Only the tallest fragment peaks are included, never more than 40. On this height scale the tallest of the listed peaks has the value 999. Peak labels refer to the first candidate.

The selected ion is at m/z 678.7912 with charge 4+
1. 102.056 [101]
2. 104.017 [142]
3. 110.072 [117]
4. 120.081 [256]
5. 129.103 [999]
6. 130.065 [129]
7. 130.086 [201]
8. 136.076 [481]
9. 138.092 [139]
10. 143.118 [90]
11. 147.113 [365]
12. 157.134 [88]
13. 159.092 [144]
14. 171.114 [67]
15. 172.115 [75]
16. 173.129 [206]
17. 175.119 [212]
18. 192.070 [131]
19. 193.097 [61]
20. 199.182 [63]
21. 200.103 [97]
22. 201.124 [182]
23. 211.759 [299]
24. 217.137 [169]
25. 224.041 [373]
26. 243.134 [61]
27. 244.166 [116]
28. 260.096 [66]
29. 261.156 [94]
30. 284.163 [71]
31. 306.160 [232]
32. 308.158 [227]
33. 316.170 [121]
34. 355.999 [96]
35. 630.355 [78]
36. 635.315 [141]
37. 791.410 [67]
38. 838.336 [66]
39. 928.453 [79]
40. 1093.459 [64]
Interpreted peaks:
102.06 → immonium E
120.08 → immonium F
129.10 → y1-H2O
130.09 → y1-NH3
136.08 → immonium Y
147.11 → y1
159.09 → immonium W
173.13 → a2
201.12 → b2
261.16 → y2
635.32 → b5
838.34 → y6
Proposed peptides:
#1 LSYRDPEDTEKYFDDDEM(+15.99)WNK - 90%
Theoretical neutral mass: 2711.1333 Da
Error: +0.9 ppm
Species: Bacillus subtilis

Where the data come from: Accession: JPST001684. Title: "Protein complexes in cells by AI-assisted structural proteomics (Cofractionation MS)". Organism: Bacillus subtilis subsp. subtilis str. 168. Sample conditions: strain: 168. Protein digestion was performed with trypsin. Measured on Q Exactive.